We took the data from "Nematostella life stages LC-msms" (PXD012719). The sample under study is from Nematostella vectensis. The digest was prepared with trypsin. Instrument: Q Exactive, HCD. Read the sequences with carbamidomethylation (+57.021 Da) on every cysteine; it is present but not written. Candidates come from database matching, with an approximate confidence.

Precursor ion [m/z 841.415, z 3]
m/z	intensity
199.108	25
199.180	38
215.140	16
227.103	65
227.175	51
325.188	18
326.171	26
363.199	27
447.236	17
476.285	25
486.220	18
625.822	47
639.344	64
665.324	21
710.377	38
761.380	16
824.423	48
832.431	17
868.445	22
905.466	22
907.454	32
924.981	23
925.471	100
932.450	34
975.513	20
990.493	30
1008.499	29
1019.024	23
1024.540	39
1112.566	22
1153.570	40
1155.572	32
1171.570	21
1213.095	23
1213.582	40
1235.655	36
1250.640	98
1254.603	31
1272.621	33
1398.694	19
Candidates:
1. STEPHLLETYTPEVTNAYITSR (0.99)
PTMs: none; Molecular formula: C111H172N28O39; Calculated mass: 2521.2336 Da; Intensity explained: 70%; Bonds covered: 13 of 21; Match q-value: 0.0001; Protein match: Importin N-terminal domain-containing protein (NEMVEDRAFT_v1g30364, A7RIM5); Residues: 389-410; Order not shown by the fragments: S1-L6, L7-E8, T20-R22
Identified fragments:
y3	363.199
y4	476.285
y5	639.344
y6	710.377
y7	824.423
y8	925.471
y9	1024.540
y10	1153.570
y11	1250.640
y11++	625.822
b6	665.324
b8	907.454
b9	1008.499
b10	1171.570
b11	1272.621
b9-H2O	990.493
b11-H2O	1254.603
int. TP	199.108
int. LL-CO	199.180
int. IT	215.140
int. EP	227.103
int. LL	227.175
int. PEV	326.171